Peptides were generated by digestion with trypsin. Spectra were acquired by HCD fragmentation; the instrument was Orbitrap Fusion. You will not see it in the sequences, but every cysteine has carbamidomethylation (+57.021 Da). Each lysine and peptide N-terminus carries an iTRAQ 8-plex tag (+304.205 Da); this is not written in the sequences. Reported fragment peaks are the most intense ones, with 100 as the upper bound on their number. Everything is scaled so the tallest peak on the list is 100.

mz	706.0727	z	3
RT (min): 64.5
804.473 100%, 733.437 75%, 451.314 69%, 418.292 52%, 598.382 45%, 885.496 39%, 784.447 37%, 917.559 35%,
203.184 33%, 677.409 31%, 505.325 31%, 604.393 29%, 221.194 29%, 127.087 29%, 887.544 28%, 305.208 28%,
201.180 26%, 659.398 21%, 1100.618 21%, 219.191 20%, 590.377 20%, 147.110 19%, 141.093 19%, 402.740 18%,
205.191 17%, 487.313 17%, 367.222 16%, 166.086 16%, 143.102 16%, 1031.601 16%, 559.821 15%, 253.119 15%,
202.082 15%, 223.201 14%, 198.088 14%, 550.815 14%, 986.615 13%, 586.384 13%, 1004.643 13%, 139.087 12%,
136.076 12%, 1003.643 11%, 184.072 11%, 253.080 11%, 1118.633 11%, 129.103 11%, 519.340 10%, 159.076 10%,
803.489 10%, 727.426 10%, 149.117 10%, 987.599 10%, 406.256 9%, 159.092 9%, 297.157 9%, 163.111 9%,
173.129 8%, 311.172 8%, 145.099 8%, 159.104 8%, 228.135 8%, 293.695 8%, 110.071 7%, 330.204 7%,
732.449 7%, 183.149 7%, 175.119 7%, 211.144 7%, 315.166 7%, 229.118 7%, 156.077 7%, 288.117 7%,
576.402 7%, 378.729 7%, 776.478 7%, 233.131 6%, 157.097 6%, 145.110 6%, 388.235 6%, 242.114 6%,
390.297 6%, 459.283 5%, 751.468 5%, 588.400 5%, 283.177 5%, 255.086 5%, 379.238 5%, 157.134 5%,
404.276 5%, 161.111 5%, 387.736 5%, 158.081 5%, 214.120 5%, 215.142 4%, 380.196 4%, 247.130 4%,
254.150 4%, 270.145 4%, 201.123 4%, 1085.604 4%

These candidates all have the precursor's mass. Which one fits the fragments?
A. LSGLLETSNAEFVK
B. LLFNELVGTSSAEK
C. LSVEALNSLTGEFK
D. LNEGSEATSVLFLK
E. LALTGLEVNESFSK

LSVEALNSLTGEFK, labeled C. Compare the matched b and y ions: 4 for A, 2 for B, 14 for C, 2 for D and 2 for E.

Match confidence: 0.99
Peak annotations: 159.076 TG internal, 173.129 SL-28 internal, 184.072 NS-18 internal, 201.123 SL internal, 202.082 NS internal, 228.135 LN internal, 229.118 VE internal, 288.117 TGE internal, 297.157 LNS-18 internal, 315.166 LNS internal, 390.297 a1, 418.292 b1, 451.314 y1, 487.313 b2-18, 505.325 b2, 576.402 a3, 586.384 b3-18, 598.382 y2, 604.393 b3, 727.426 y3, 733.437 b4, 776.478 a5, 784.447 y4, 804.473 b5, 885.496 y5, 917.559 b6, 1031.601 b7, 1085.604 y7, 1100.618 b8-18, 1118.633 b8